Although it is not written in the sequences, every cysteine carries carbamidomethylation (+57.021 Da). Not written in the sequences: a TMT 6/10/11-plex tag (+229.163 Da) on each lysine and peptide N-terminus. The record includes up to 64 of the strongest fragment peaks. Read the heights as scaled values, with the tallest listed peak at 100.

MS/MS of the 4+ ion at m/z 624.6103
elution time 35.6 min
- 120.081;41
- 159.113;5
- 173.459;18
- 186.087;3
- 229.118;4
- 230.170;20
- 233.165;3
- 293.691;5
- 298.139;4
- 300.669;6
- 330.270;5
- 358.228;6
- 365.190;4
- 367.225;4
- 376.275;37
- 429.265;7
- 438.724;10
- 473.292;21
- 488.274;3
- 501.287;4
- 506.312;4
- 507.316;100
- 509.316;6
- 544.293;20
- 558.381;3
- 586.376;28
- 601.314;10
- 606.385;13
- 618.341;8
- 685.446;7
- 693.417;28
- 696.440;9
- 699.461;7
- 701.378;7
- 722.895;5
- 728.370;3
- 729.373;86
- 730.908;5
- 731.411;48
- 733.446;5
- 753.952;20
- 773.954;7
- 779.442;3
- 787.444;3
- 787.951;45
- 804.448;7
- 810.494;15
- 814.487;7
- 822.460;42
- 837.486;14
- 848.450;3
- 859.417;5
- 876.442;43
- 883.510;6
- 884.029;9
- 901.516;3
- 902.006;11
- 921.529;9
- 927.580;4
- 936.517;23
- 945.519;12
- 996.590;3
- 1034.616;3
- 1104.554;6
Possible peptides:
1. QAN[Deamidated]GQFIDKLVESVMK	0.99
Modified residues: deamidation on N3
Formula: C103[13C]12H190N23[15N]3O32S
Error: +1.9 ppm
Share of listed intensity explained: 85%
Bond coverage: 15 of 15
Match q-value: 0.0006
Organism: Homo sapiens
Observed mass: 2494.412 Da
Assignments: 120.081 = imm(F) | 186.087 = GQ internal | 229.118 = ID internal | 230.170 = tag ion | 358.228 = b1 | 376.275 = y1 | 429.265 = b2 | 473.292 = DK internal | 507.316 = y2 | 544.293 = b3 | 586.376 = IDK internal | 601.314 = b4 | 606.385 = y3 | 685.446 = DKLV internal | 693.417 = y4 | 696.440 = y8++ | 699.461 = IDKL internal | 701.378 = a5 | 722.895 = b9-NH3++ | 729.373 = b5 | 731.411 = b9++ | 733.446 = FIDK internal | 753.952 = y9++ | 779.442 = b10-NH3++ | 787.951 = b10++ | 804.448 = y5-H2O | 810.494 = y10++ | 822.460 = y5 | 837.486 = b11++ | 848.450 = a6 | 859.417 = b6-NH3 | 876.442 = b6 | 884.029 = y11++ | 902.006 = b12++ | 921.529 = y6 | 936.517 = b13-H2O++ | 945.519 = b13++ | 1034.616 = y7 | 1104.554 = b8

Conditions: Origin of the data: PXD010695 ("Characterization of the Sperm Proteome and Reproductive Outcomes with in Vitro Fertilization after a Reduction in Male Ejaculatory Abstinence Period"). The sample under study is from Homo sapiens. The digesting enzyme was trypsin. MS/MS on Orbitrap Fusion, fragmentation by HCD.